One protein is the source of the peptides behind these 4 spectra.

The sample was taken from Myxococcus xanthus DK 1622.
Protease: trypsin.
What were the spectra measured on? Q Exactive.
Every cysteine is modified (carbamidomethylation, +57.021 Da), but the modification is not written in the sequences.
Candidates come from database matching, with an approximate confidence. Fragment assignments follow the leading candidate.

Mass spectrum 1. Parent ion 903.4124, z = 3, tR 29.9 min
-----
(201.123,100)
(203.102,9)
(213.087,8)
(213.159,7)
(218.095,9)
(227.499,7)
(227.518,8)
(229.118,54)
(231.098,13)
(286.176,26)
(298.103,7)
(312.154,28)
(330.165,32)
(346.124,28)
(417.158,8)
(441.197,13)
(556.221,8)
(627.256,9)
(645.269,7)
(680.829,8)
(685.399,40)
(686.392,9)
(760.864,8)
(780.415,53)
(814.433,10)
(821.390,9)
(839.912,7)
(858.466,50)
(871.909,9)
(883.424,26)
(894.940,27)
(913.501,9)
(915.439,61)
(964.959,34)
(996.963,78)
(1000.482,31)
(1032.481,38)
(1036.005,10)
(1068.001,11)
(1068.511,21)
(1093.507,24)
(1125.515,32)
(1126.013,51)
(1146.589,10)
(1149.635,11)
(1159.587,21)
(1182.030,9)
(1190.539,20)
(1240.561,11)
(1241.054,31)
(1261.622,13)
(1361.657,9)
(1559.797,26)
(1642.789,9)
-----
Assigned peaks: {"y6": 685.40, "y7": 814.43, "y8": 913.50, "y11++": 680.83, "y14++": 821.39, "y15++": 871.91, "y16++": 915.44, "y17++": 996.96, "y18++": 1032.48, "y19++": 1068.00, "y20++": 1125.52, "y22++": 1240.56, "b2": 229.12, "b3": 330.17, "b6": 645.27, "y15-CH4SO++": 839.91, "y17-CH4SO++": 964.96, "y18-CH4SO++": 1000.48, "y19-CH4SO++": 1036.01, "y20-CH4SO++": 1093.51, "b3-H2O": 312.15, "b4-H2O": 441.20, "b5-H2O": 556.22, "b6-H2O": 627.26, "a2": 201.12, "int(TE-CO)": 203.10, "int(TE-H2O)": 213.09, "int(TE)": 231.10, "int(TED)": 346.12, "int(TEDA)": 417.16, "y19++ M+1": 1068.51, "y20++ M+1": 1126.01, "y22++ M+1": 1241.05}
Match: DLTEDAAYSTSGHHYM[Oxidation]VEPTLQAR - 99%

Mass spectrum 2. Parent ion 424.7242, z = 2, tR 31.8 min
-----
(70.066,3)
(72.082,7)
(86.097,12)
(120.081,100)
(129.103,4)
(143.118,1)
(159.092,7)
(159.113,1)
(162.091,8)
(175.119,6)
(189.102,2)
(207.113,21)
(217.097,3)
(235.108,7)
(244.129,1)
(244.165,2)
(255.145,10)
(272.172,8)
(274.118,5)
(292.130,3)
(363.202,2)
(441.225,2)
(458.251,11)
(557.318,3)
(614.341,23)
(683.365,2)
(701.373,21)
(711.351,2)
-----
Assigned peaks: {"y1": 175.12, "y2": 272.17, "y3": 458.25, "y4": 557.32, "y5": 614.34, "y6": 701.37, "b2": 235.11, "b3": 292.13, "y2-NH3": 255.15, "y3-NH3": 441.23, "y6-H2O": 683.37, "b2-H2O": 217.10, "b3-H2O": 274.12, "a2": 207.11, "int(SGV)": 244.13, "immonium P": 70.07, "immonium V": 72.08, "immonium F": 120.08, "immonium W": 159.09}
Match: FSGVWPR - 99%

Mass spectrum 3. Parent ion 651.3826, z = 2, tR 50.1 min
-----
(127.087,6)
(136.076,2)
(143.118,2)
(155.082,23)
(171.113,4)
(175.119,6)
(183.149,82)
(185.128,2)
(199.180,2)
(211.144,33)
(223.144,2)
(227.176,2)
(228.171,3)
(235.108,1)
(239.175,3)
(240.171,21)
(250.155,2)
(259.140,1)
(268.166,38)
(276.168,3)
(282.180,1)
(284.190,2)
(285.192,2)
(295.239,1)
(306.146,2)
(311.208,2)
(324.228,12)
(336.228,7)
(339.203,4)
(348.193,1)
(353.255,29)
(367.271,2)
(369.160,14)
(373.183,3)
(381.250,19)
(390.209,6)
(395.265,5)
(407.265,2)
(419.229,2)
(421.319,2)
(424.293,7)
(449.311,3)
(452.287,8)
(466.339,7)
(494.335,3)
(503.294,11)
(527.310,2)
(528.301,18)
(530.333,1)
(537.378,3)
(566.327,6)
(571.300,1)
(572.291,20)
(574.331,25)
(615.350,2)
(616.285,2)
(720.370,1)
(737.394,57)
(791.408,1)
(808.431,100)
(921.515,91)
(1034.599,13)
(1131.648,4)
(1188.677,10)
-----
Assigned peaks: {"y1": 175.12, "y2": 276.17, "y3": 390.21, "y4": 503.29, "y5": 574.33, "y6": 737.39, "y7": 808.43, "y8": 921.52, "y9": 1034.60, "y10": 1131.65, "y10++": 566.33, "y11": 1188.68, "b2": 171.11, "b3": 268.17, "b4": 381.25, "b5": 494.34, "y2-NH3": 259.14, "y3-NH3": 373.18, "y6-NH3": 720.37, "y7-NH3": 791.41, "b3-H2O": 250.16, "a2": 143.12, "a3": 240.17, "a4": 353.26, "a5": 466.34, "int(GP-CO)": 127.09, "int(GP)": 155.08, "int(PI-CO)": 183.15, "int(LA)": 185.13, "int(IL-CO)": 199.18, "int(PI)": 211.14, "int(IL)": 227.18, "int(AY)": 235.11, "int(AYA)": 306.15, "int(PIL)": 324.23, "int(LAY)": 348.19, "int(PILA)": 395.27, "int(LAYA)": 419.23, "immonium Y": 136.08}
Match: IGPILAYALNTR - 99%

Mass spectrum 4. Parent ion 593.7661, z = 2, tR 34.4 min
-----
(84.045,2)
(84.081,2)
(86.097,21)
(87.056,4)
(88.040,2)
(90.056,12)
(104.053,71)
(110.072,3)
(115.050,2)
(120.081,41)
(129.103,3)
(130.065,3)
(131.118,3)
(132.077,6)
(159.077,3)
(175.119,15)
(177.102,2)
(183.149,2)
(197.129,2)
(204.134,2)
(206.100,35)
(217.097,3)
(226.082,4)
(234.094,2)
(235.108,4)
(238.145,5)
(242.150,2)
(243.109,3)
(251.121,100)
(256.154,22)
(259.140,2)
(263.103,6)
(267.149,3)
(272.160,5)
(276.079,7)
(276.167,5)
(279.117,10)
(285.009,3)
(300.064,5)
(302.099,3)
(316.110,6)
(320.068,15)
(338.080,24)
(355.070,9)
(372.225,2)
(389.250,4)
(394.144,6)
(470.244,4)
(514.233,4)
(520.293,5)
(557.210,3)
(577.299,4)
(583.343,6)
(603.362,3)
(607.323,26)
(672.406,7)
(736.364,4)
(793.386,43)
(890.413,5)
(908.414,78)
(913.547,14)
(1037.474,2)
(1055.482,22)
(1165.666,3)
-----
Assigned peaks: {"y1": 175.12, "y2": 276.17, "y3": 389.25, "y4": 520.29, "y5": 607.32, "y6": 736.36, "y7": 793.39, "y8": 908.41, "y9": 1055.48, "b2": 279.12, "b3": 394.14, "y2-NH3": 259.14, "y3-NH3": 372.23, "y9-H2O": 1037.47, "a2": 251.12, "int(FD-CO)": 235.11, "int(FD)": 263.10, "int(DGE)": 302.10, "immonium E-H2O": 84.05, "immonium L/I": 86.10, "immonium D": 88.04, "immonium M": 104.05, "immonium F": 120.08}
Match: MFDGESMLTR - 99%

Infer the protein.
Alginate export domain-containing protein (MXAN_3830, Q1D5R1).

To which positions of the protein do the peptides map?
MFDGESMLTR (87-96), DLTEDAAYSTSGHHYMVEPTLQAR (161-184), FSGVWPR (247-253), IGPILAYALNTR (271-282).

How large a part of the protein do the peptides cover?
53 of 325 residues, which is 16%.